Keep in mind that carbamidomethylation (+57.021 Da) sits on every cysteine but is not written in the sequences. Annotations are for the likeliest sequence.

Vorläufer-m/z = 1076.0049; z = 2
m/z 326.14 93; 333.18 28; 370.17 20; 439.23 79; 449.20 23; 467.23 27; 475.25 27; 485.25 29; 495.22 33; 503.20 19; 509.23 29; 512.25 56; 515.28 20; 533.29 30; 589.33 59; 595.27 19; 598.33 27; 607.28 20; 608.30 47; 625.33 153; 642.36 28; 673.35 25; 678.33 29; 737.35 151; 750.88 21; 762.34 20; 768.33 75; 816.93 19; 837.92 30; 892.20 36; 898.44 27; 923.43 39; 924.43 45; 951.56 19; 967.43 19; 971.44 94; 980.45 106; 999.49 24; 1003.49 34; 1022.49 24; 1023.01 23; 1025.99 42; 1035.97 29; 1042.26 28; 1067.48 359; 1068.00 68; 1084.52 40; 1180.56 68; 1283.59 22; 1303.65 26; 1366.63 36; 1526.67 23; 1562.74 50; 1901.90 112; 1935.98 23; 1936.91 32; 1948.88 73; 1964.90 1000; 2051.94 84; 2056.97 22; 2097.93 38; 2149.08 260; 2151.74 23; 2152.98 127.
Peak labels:
* 333.18 = y3
* 439.23 = internal-PNNL
* 495.22 = b5-NH3
* 512.25 = b5
* 515.28 = y5-H2O
* 533.29 = y5
* 608.30 = b6-NH3
* 625.33 = b6
* 737.35 = y7
* 768.33 = b7-NH3
* 923.43 = y8
* 924.43 = y8 iso1
* 971.44 = b8
* 980.45 = y9
* 1003.49 = y10-CH4SO
* 1067.48 = y10
* 1084.52 = b9
* 1180.56 = y11
* 1366.63 = y12
* 1526.67 = y13
* 1964.90 = y17
* 2051.94 = y18
Call: VSPNNLCWISGWGM(ox)LSADK
How sure: 99%
Lower-ranked matches: none
Modifications: oxidation on M14
Chemical formula: C94H143N25O29S2
Precursor error: +1.3 ppm
Share of listed intensity explained: 60%
Cleavages seen: 12 of 18
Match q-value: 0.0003
Source protein: Inactive serine protease 39 (Prss39, O70169)
Residues: 186-204
Species: Mus musculus
Neutral mass: 2149.995 Da
Residues the ladder does not order: P3-N5, G13-M14, L15-S16, A17-K19

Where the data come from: Species of origin: Mus musculus. Conditions of this sample: material: sperm from caudal epididymis; time: 8 weeks old; multiplexed genotypes: Tmem232 knockout and wild type. The proteins underwent trypsin digestion. Data acquired on timsTOF Pro. Fragment peaks have been charge-reduced to 1+ wherever their charge could be determined.